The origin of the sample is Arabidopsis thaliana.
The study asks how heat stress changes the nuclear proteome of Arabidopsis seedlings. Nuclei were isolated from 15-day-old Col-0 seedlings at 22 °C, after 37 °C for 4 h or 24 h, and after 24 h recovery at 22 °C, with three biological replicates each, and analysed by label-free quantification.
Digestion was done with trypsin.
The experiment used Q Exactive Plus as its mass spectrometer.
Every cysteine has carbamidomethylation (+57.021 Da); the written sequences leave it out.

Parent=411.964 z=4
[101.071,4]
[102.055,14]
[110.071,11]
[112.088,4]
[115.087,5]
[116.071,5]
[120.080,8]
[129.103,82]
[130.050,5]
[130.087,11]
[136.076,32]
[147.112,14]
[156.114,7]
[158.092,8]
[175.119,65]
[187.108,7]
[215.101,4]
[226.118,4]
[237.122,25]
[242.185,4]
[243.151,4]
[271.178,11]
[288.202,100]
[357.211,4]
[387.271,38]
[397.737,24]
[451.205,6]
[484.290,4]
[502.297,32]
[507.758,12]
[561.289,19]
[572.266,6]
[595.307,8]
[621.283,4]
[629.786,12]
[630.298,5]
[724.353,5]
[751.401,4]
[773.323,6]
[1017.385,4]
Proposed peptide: IKDKHYNDEDVIR, 0.98
Molecular formula: C71H113N21O24 | Cleavages seen: 7 of 12 | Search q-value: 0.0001 | Neutral mass: 1643.827 Da | Order not shown by the fragments: I1-K2, K4-D8
Peak assignments:
- imm(E), 102.055
- imm(H), 110.071
- imm(R-NH3), 112.088
- imm(Y), 136.076
- y1-NH3, 158.092
- y1, 175.119
- internal DV-CO, 187.108
- internal DV, 215.101
- b2, 242.185
- y2-NH3, 271.178
- y2, 288.202
- b3, 357.211
- y3, 387.271
- y4-H2O, 484.290
- y4, 502.297
- b8++, 507.758
- b9++, 572.266
- b10-NH3++, 621.283
- b10++, 629.786